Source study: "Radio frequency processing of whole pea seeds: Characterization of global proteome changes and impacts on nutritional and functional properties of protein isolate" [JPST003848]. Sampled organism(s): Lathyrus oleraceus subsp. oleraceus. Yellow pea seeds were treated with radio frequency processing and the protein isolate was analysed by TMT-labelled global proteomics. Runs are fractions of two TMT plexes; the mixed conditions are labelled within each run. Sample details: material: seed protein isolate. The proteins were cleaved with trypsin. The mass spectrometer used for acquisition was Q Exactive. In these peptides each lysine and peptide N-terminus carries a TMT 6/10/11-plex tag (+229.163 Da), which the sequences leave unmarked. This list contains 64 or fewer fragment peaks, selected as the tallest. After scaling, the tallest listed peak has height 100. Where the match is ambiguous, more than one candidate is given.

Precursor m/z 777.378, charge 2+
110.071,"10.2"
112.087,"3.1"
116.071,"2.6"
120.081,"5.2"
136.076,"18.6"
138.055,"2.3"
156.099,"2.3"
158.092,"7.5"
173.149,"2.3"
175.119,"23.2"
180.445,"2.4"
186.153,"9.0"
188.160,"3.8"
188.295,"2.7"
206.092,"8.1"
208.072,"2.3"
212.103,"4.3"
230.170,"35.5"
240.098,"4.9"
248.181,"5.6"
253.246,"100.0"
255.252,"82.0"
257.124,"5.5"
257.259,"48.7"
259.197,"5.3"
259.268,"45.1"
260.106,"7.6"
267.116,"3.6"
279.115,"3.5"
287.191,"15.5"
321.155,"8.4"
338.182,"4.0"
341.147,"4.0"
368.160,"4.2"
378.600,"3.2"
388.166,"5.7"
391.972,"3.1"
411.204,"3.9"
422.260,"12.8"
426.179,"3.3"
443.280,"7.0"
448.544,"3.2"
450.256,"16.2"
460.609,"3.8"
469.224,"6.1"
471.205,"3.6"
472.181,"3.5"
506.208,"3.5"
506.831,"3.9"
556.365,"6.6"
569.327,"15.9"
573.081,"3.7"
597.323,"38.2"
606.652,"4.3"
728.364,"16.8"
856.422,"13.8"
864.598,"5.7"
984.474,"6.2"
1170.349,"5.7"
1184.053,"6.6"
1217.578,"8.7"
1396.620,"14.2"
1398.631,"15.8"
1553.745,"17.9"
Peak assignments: [(112.087, "immonium R-NH3"), (120.081, "immonium F"), (136.076, "immonium Y"), (158.092, "y1-NH3"), (175.119, "y1"), (230.170, "cleaved tag"), (259.197, "a1"), (287.191, "b1"), (321.155, "y2-NH3"), (338.182, "y2"), (388.166, "int(MQQ)"), (422.260, "a2"), (450.256, "b2"), (469.224, "y3"), (569.327, "a3"), (597.323, "b3"), (728.364, "b4"), (856.422, "b5"), (984.474, "b6"), (1553.745, "parent")]
Leading candidate: GYFMQQTMYR
Posterior probability: 0.99
Runners-up: none in contention
Molecular formula: C67[13C]4H105N16[15N]O18S2
Intensity explained: 36%
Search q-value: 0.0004
From protein: Lactoylglutathione lyase (KIW84_074612, A0A9D4ZYU4)
Protein positions: 108-117
Taxon: Pisum sativum
Precursor neutral mass: 1552.741 Da
Order not shown by the fragments: none